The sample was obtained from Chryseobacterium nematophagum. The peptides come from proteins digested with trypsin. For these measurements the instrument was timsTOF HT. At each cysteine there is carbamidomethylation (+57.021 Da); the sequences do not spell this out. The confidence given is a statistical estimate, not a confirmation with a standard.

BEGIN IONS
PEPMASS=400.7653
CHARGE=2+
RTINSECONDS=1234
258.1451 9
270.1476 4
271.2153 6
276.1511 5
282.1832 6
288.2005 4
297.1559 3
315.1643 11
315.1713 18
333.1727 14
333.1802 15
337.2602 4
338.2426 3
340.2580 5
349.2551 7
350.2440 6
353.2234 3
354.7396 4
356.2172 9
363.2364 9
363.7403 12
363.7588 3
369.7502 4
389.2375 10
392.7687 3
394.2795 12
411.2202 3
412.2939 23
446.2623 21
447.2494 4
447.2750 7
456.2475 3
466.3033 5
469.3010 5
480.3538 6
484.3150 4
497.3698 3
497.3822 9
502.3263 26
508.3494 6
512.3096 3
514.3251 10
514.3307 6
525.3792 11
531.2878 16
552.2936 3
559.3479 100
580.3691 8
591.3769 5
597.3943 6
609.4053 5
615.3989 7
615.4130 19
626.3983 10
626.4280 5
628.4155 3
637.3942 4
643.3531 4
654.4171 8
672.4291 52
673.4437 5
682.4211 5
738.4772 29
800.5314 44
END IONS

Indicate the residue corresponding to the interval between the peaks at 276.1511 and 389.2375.
Measured gap 113.0864 versus residue mass 113.0841: a match to leucine or isoleucine (L/I).

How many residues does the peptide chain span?
7 residues long.

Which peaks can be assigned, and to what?
258.15 = y_2-H2O, 276.15 = y_2, 337.26 = b_3-H2O, 338.24 = b_3-NH3, 389.24 = y_3, 394.28 = b_4-H2O, 412.29 = b_4, 446.26 = y_4, 497.38 = a_5, 508.35 = b_5-NH3, 525.38 = b_5, 559.35 = y_5, 626.43 = a_6, 637.39 = b_6-NH3, 654.42 = b_6, 672.43 = y_6

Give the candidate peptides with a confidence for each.
KLLGLEK, probability 0.99

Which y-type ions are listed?
y2, y3, y4, y5 and y6.

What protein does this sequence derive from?
Phytanoyl-CoA dioxygenase (D1632_09630, A0A3M7LAR0), residues 312 to 318 (other genes whose proteins hold it: 1).

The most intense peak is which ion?
The m/z 559.3479 peak is y_5, meaning the last 5 residues (LGLEK), charge 1+.